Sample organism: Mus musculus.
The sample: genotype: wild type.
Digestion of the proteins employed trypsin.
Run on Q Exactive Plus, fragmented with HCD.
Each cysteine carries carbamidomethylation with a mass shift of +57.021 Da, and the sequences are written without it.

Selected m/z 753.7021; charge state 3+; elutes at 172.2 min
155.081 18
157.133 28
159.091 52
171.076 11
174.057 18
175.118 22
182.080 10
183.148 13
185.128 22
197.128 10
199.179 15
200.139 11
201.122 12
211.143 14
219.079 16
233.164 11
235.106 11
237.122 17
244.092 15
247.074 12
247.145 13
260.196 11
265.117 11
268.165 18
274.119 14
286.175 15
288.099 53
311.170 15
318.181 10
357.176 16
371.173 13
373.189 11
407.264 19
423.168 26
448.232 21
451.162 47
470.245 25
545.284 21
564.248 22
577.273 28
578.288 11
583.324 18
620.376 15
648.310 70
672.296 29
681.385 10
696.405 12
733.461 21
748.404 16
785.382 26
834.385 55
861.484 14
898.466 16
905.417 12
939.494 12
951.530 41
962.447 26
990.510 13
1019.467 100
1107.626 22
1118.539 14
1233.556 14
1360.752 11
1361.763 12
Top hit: SDPLCVLLQDVGGAWAELCR 99%
Elemental formula: C97H155N27O31S2
Precursor error: +0.9 ppm
Share of listed intensity explained: 42%
Bond coverage: 13 of 19
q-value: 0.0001
Protein: Copine-1 (Cpne1, Q8C166)
Peak labels:
155.081 18 none
157.133 28 none
159.091 52 imm(W)
171.076 11 none
174.057 18 none
175.118 22 y1
182.080 10 none
183.148 13 none
185.128 22 none
197.128 10 none
199.179 15 none
200.139 11 none
201.122 12 none
211.143 14 none
219.079 16 none
233.164 11 none
235.106 11 none
237.122 17 none
244.092 15 none
247.074 12 none
247.145 13 none
260.196 11 none
265.117 11 none
268.165 18 none
274.119 14 none
286.175 15 none
288.099 53 none
311.170 15 none
318.181 10 none
357.176 16 internal LQD
371.173 13 internal PLC
373.189 11 internal LCV
407.264 19 none
423.168 26 none
448.232 21 y3
451.162 47 none
470.245 25 none
545.284 21 none
564.248 22 none
577.273 28 y4
578.288 11 none
583.324 18 internal PLCVL
620.376 15 none
648.310 70 y5
672.296 29 b6
681.385 10 none
696.405 12 internal PLCVLL
733.461 21 none
748.404 16 none
785.382 26 b7
834.385 55 y6
861.484 14 none
898.466 16 b8
905.417 12 y7
939.494 12 none
951.530 41 none
962.447 26 y8
990.510 13 none
1019.467 100 y9
1107.626 22 none
1118.539 14 y10
1233.556 14 y11
1360.752 11 none
1361.763 12 none